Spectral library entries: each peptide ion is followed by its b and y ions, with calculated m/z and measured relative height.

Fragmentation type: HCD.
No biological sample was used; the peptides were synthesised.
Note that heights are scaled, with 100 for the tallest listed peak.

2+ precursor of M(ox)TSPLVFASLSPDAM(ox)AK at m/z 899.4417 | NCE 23
[147.1128]=9 (y1)
[249.0903]=100 (b2)
[336.1224]=26 (b3)
[436.2224]=7 (y4)
[546.2592]=45 (b5)
[645.3276]=60 (b6)
[648.3021]=54 (y6)
[731.8842]=35 (y14++)
[735.3342]=60 (y7)
[775.4001]=22 (y15++)
[792.3961]=29 (b7)
[848.4182]=28 (y8)
[863.4332]=24 (b8)
[935.4503]=48 (y9)
[950.4652]=8 (b9)
[1006.4874]=54 (y10)
[1063.5492]=12 (b10)
[1153.5558]=88 (y11)
[1252.6241]=41 (y12)
[1462.7610]=46 (y14)

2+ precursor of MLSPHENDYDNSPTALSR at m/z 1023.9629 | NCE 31
[245.1318]=15 (b2)
[262.1510]=14 (y2)
[332.1638]=9 (b3)
[566.2755]=7 (b5)
[644.3726]=24 (y6)
[695.3181]=8 (b6)
[731.4046]=15 (y7)
[801.3304]=15 (b14++)
[809.8582]=75 (y14++)
[845.4476]=30 (y8)
[858.3846]=100 (y15++)
[893.3911]=7 (b16++)
[901.9006]=25 (y16++)
[924.3880]=8 (b8)
[960.4745]=12 (y9)
[1123.5378]=39 (y10)
[1238.5648]=13 (y11)
[1352.6077]=32 (y12)
[1481.6503]=48 (y13)
[1618.7092]=12 (y14)
[1715.7620]=10 (y15)

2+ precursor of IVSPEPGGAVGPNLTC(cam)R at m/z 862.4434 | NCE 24
[175.1190]=3 (y1)
[213.1598]=8 (b2)
[300.1918]=11 (b3)
[436.1973]=5 (y3)
[526.2871]=13 (b5)
[599.8035]=54 (y12++)
[664.3248]=4 (y13++)
[712.8512]=100 (y14++)
[756.3672]=79 (y15++)
[760.3770]=6 (y6)
[817.3985]=25 (y7)
[907.4883]=9 (b10)
[916.4669]=8 (y8)
[1044.5255]=4 (y10)
[1101.5470]=4 (y11)
[1198.5997]=50 (y12)
[1327.6423]=4 (y13)
[1424.6951]=12 (y14)
[1511.7271]=5 (y15)

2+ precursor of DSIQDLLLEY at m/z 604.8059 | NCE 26
[182.0812]=100 (y1)
[203.0663]=4 (b2)
[311.1237]=26 (y2)
[316.1503]=7 (b3)
[424.2078]=16 (y3)
[444.2089]=7 (b4)
[537.2919]=12 (y4)
[559.2358]=14 (b5)
[650.3760]=2 (y5)
[672.3199]=34 (b6)
[785.4039]=59 (b7)
[893.4615]=3 (y7)
[898.4880]=28 (b8)
[1027.5306]=17 (b9)

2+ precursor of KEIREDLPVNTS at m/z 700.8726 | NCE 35
[106.0499]=7 (y1)
[207.0975]=36 (y2)
[258.1448]=5 (b2)
[321.1405]=10 (y3)
[371.2289]=4 (b3)
[386.2034]=12 (b6++)
[442.7455]=33 (b7++)
[491.2718]=58 (b8++)
[517.2617]=19 (y5)
[540.8060]=20 (b9++)
[597.8275]=21 (b10++)
[630.3457]=4 (y6)
[648.3513]=7 (b11++)
[656.3726]=5 (b5)
[771.3995]=100 (b6)
[884.4836]=87 (b7)
[981.5364]=10 (b8)
[1080.6047]=53 (b9)
[1143.6005]=6 (y10)
[1194.6477]=24 (b10)
[1272.6431]=5 (y11)

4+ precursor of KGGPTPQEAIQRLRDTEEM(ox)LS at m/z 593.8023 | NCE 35
[106.0499]=40 (y1)
[186.1237]=7 (b2)
[219.1339]=16 (y2)
[243.1452]=7 (b3)
[340.1979]=3 (b4)
[441.2456]=18 (b5)
[549.9691]=9 (b15+++)
[626.6658]=15 (b17+++)
[666.3569]=5 (b7)
[669.6800]=100 (b18+++)
[718.6918]=79 (b19+++)
[756.3865]=6 (b20+++)
[789.4012]=4 (y13++)
[795.3995]=6 (b8)
[824.4499]=6 (b15++)
[1004.0164]=5 (b18++)

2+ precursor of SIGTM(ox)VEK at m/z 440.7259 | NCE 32
[147.1128]=5 (y1)
[201.1234]=20 (b2)
[258.1448]=8 (b3)
[276.1554]=9 (y2)
[312.1571]=1 (y5++)
[375.2238]=10 (y3)
[397.2098]=1 (y7++)
[506.2279]=2 (b5)
[522.2592]=6 (y4)
[623.3069]=4 (y5)
[680.3284]=100 (y6)
[793.4124]=1 (y7)

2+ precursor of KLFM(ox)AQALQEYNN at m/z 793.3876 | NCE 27
[133.0608]=22 (y1)
[242.1863]=5 (b2)
[247.1037]=100 (y2)
[368.1965]=3 (b6++)
[389.2547]=8 (b3)
[403.7151]=11 (b7++)
[410.1670]=42 (y3)
[460.2571]=10 (b8++)
[524.2864]=21 (b9++)
[536.2901]=10 (b4)
[539.2096]=14 (y4)
[588.8077]=61 (b10++)
[607.3272]=15 (b5)
[667.2682]=19 (y5)
[670.3394]=9 (b11++)
[727.3608]=7 (b12++)
[735.3858]=34 (b6)
[780.3522]=6 (y6)
[806.4229]=48 (b7)
[851.3893]=4 (y7)
[919.5070]=83 (b8)
[979.4479]=2 (y8)
[1047.5656]=61 (b9)
[1176.6082]=77 (b10)
[1339.6715]=25 (b11)
[1344.5889]=2 (y11)

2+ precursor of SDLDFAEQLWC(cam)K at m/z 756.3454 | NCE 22
[147.1128]=34 (y1)
[203.0663]=26 (b2)
[307.1435]=79 (y2)
[316.1503]=32 (b3)
[431.1772]=67 (b4)
[467.7262]=1 (y7++)
[493.2228]=88 (y3)
[541.2604]=7 (y8++)
[578.2457]=44 (b5)
[598.7739]=3 (y9++)
[606.3068]=42 (y4)
[649.2828]=35 (b6)
[655.3159]=36 (y10++)
[712.8294]=2 (y11++)
[734.3654]=42 (y5)
[778.3254]=19 (b7)
[863.4080]=73 (y6)
[906.3840]=17 (b8)
[934.4451]=100 (y7)
[1019.4680]=33 (b9)
[1081.5135]=59 (y8)
[1196.5405]=52 (y9)
[1205.5474]=16 (b10)
[1309.6245]=7 (y10)
[1365.5780]=10 (b11)
[1424.6515]=1 (y11)